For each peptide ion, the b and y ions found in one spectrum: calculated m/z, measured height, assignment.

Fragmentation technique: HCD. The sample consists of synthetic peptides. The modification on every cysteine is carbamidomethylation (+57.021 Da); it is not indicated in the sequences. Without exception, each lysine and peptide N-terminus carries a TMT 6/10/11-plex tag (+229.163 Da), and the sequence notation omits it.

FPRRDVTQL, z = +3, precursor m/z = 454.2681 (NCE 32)
132.102	6115 (y1)
260.160	2222 (y2)
315.700	1111 (b3 2+)
361.208	1111 (y3)
377.239	2778 (b1)
393.750	2408 (b4 2+)
451.264	10000 (b5 2+)
460.277	741 (y4)
492.783	6115 (y8 2+)
500.798	1668 (b6 2+)
551.322	5927 (b7 2+)
615.351	3335 (b8 2+)
630.393	926 (b3)
731.405	370 (y6)

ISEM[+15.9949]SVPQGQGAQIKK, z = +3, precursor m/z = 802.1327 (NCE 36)
343.254	2200 (b1)
367.270	300 (y2 2+)
376.276	1600 (y1)
423.812	500 (y3 2+)
430.286	800 (b2)
487.842	800 (y4 2+)
523.360	600 (y5 2+)
551.871	1500 (y6 2+)
559.329	1700 (b3)
615.900	600 (y7 2+)
644.411	1700 (y8 2+)
706.364	600 (b4)
708.440	400 (y9 2+)
733.534	1801 (y2)
756.967	10000 (y10 2+)
793.396	1899 (b5)
806.501	1300 (y11 2+)
846.618	1100 (y3)
850.017	800 (y12 2+)
892.465	3000 (b6)
923.535	100 (y13 2+)
974.676	1000 (y4)
1015.061	300 (b15 2+)
1031.572	400 (y15 2+)
1045.713	500 (y5)
1102.735	1801 (y6)
1117.576	400 (b8)
1174.598	100 (b9)
1230.793	400 (y7)
1287.815	1300 (y8)
1302.656	100 (b10)
1415.873	300 (y9)
1512.926	2900 (y10)
1611.995	100 (y11)

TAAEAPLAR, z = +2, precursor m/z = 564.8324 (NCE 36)
175.119	7002 (y1)
246.156	600 (y2)
331.218	1500 (b1)
359.240	500 (y3)
402.255	1000 (b2)
456.293	1100 (y4)
473.292	1400 (b3)
527.330	4299 (y5)
602.335	6099 (b4)
656.373	1000 (y6)
673.372	10000 (b5)
727.410	1500 (y7)
770.425	1200 (b6)
798.447	3201 (y8)
883.509	2200 (b7)
954.546	2000 (b8)

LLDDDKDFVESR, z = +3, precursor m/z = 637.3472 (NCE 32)
175.119	1899 (y1)
262.151	10000 (y2)
343.254	1700 (b1)
391.194	300 (y3)
456.338	800 (b2)
490.262	200 (y4)
555.311	4500 (y7 2+)
571.365	2500 (b3)
579.842	500 (b6 2+)
612.825	3899 (y8 2+)
670.338	2900 (y9 2+)
686.392	2400 (b4)
710.890	2100 (b8 2+)
727.852	600 (y10 2+)
752.357	200 (y6)
760.424	1899 (b9 2+)
784.394	1200 (y11 2+)
801.419	2100 (b5)
824.945	5298 (b10 2+)
868.461	1400 (b11 2+)

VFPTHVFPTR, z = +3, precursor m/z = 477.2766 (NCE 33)
175.119	3201 (y1)
276.167	200 (y2)
329.239	1801 (b1)
373.219	3899 (y3)
378.711	2600 (y6 2+)
406.237	5698 (b5 2+)
455.771	1500 (b6 2+)
476.307	5098 (b2)
520.288	10000 (y4)
529.305	400 (b7 2+)
551.296	400 (y9 2+)
573.360	300 (b3)
619.356	7202 (y5)
674.407	6499 (b4)
756.415	1300 (y6)
811.466	400 (b5)
857.463	400 (y7)
954.516	100 (y8)